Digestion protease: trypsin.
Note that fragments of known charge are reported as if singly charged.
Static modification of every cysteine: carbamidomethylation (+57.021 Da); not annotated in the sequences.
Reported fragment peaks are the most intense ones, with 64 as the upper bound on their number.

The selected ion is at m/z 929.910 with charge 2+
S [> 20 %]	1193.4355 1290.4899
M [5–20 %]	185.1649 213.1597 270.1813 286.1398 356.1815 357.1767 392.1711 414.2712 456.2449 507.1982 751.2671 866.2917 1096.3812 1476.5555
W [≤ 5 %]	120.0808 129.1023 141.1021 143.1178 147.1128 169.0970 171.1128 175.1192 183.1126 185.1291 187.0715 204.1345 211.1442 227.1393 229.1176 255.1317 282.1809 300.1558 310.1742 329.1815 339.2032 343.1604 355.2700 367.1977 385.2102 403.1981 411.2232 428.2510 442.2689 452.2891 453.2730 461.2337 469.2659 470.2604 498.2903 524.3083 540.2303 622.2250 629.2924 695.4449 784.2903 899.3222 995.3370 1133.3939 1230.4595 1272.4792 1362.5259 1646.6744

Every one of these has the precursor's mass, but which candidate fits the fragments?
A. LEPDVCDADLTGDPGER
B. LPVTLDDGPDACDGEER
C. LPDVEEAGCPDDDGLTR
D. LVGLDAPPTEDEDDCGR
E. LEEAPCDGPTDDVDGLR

(D)
Counting the matched b and y ions gives 1 for A, 2 for B, 2 for C, 15 for D and 1 for E.

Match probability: 0.99
Peak identities: 175.12 = y1; 392.17 = y3; 507.20 = y4; 622.23 = y5; 751.27 = y6; 866.29 = y7; 995.34 = y8; 1096.38 = y9; 1193.44 = y10; 1290.49 = y11; 1476.56 = y13; 1646.67 = y15; 213.16 = b2; 270.18 = b3; 498.29 = b5; 1272.48 = y11-H2O; 185.16 = a2; 141.10 = AP-CO internal; 143.12 = GL-CO internal; 169.10 = AP internal; 171.11 = GL internal; 187.07 = DA internal; 229.12 = LD internal; 286.14 = GLD internal; 300.16 = LDA internal; 357.18 = GLDA internal; 367.20 = APPT internal; 385.21 = VGLD internal; 540.23 = PPTED internal